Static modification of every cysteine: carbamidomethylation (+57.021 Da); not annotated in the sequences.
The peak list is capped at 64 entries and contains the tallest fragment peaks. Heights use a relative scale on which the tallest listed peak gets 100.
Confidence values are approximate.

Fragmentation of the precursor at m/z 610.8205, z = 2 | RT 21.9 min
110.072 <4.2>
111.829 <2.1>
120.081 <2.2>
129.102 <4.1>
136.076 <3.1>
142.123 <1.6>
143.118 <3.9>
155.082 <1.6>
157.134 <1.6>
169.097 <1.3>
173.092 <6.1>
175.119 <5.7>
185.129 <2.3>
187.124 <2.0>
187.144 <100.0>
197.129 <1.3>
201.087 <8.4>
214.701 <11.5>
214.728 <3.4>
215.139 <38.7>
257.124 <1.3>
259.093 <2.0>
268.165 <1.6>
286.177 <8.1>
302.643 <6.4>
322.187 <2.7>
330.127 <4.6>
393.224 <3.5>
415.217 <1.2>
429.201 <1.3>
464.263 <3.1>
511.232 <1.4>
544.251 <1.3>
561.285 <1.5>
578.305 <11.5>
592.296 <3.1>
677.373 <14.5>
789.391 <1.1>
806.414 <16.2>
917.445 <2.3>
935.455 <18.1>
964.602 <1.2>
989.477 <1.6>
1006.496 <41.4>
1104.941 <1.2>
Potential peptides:
1) TLAEEVNAAFR: 99%
Modified residues: none | Monoisotopic mass: 1219.6197 Da | Bonds covered: 9 of 10 | Protein: Glyceraldehyde-3-phosphate dehydrogenase (LOC100846055, A0A0Q3GPX9) | Taxon: Brachypodium distachyon | Measured neutral mass: 1219.626 Da | Order not fixed by the main ion series: T1-L2
Ion assignments:
187.144  a2
1006.496  y9
215.139  b2
935.455  y8
806.414  y7
677.373  y6
578.305  y5
201.087  int. AE
286.177  b3
173.092  int. AE-28
175.119  y1
330.127  int. AEE
393.224  y3
464.263  y4
322.187  y2
185.129  int. LA
917.445  y8-18
120.081  F immonium
259.093  int. EE
157.134  int. LA-28
268.165  b3-18
989.477  y9-17
561.285  y5-17
429.201  int. AEEV
257.124  int. NAA
197.129  b2-18
415.217  b4
789.391  y7-17

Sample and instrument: The analysed material came from Brachypodium distachyon. Experimental condition: material: leaf; health: healthy; extract: co-immunoprecipitation eluate, in-gel trypsin digest. Digestion of the proteins employed trypsin. Tandem mass spectra were obtained on Q Exactive HF by means of HCD fragmentation.